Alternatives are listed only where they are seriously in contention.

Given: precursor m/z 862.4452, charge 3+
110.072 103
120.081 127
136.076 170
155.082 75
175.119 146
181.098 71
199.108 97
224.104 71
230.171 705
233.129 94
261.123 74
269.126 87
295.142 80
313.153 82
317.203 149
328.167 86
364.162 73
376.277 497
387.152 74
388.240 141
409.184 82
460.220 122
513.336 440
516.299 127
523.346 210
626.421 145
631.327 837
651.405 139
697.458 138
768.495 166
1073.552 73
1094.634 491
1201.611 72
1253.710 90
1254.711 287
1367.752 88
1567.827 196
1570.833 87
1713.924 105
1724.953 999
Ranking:
1. GGPGSAVSPYPTFNPSSDVAALHK(+229.16) 90%
Modified residues: a TMT 6/10/11-plex tag on K24 | Intensity explained: 39% | Precursor neutral mass: 2584.314 Da
Fragment assignments: 376.277 (y1), 513.336 (y2), 626.421 (y3), 697.458 (y4), 768.495 (y5), 1253.710 (y10), 1367.752 (y11), 269.126 (b4), 409.184 (b6-18), 313.153 (PGSA internal), 387.152 (PSSD internal), 460.220 (PTFN internal), 110.072 (immonium H), 120.081 (immonium F), 136.076 (immonium Y), 230.171 (tag ion)

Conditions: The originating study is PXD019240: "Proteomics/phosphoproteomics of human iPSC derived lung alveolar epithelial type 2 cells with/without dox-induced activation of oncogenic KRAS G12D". This one is from Homo sapiens. The sample: strain: iPSC line with NKX2-1 GFP and SFTPC tdTomato reporters; material: iPSC-derived alveolar epithelial type 2 cells; genotype: doxycycline-inducible KRAS G12D in AAVS1; extract: whole proteome; tmt mix: doxycycline vs vehicle. The digest was prepared with trypsin. Instrument | Q Exactive HF-X. The peak lists were processed by MaxQuant, which moves fragments of known charge to their 1+ m/z.